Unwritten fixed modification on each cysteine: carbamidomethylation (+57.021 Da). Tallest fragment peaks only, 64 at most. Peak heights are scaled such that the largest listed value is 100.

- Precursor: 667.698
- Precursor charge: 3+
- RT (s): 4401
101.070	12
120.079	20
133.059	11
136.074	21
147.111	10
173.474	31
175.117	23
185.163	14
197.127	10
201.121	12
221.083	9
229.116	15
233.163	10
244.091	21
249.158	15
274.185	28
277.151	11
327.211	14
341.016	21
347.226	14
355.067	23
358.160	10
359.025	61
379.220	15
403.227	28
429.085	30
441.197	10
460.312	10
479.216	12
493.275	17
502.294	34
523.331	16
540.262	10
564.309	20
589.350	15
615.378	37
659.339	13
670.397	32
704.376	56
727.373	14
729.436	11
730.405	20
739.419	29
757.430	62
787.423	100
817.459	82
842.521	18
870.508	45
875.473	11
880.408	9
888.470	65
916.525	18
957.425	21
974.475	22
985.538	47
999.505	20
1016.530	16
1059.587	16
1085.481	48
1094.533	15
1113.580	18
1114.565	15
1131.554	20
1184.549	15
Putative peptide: LGRPVFSIDQTGDLVEVR, 99%
PTMs: none; Elemental formula: C88H145N25O28; Backbone bonds with an ion: 14 of 17; Protein match: Amine oxidase (ROHU_018650, A0A498N7T6); Organism: Labeo rohita; Residues whose order the peaks leave open: L1-R3, P4-V5
Ions assigned:
y1 175.117
y2 274.185
y3 403.227
y4 502.294
y5 615.378
y6 730.405
y7 787.423
y8 888.470
y9 1016.530
y10 1131.554
b3 327.211
b5 523.331
b6 670.397
b7 757.430
b7 2+ 379.220
b8 870.508
b9 985.538
b9 2+ 493.275
y9-NH3 999.505
b7-H2O 739.419
a7 729.436
a8 842.521
int PV 197.127
int SI 201.121
int ID 229.116
int DQ 244.091
int PVFSID 659.339
imm Q 101.070
imm F 120.079
Looks chimeric with: LVDHVYDDQVIDELTVK [z=3] - y1 147.111, y3 347.226, y4 460.312, b5 564.309, y5 589.350, y6 704.376, b6 727.373, y7 817.459, y8 916.525, b8 957.425, b9 1085.481, b10 1184.549

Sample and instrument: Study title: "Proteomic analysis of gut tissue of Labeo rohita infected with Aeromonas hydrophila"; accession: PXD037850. The sample was prepared from Labeo rohita. Peptides were generated by digestion with trypsin. The instrument was Orbitrap Fusion, and the fragmentation method was HCD.